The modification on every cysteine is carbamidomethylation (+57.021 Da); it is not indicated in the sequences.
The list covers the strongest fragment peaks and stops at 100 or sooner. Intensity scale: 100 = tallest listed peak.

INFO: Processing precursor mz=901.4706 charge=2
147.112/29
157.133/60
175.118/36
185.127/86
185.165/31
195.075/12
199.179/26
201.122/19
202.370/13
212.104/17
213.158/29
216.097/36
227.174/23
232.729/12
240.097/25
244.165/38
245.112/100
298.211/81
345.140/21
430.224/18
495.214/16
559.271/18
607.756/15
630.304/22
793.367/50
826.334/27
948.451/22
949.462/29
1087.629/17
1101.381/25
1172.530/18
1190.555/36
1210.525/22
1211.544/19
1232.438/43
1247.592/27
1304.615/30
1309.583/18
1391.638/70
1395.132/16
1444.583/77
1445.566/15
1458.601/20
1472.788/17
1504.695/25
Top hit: AIIISGGPNSVYAEDAPK, 0.99
Modified residues: none
Matched intensity: 46%
Bond coverage: 12 of 17
Measured neutral mass: 1800.927 Da
Peak labels:
y1	147.112
a2	157.133
b2	185.127
internal-II-CO	199.179
internal-IS	201.122
internal-PN	212.104
internal-II	227.174
y2	244.165
b3	298.211
y4	430.224
y5	559.271
y6	630.304
y7	793.367
y11	1190.555
y12	1247.592
y13	1304.615
y14	1391.638

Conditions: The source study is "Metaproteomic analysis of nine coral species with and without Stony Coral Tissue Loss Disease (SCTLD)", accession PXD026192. The sample: organism: Dichocoenia stokesii; material: coral nubbin (tissue with skeleton). The sample was digested using trypsin. What were the spectra measured on? Orbitrap Fusion Lumos.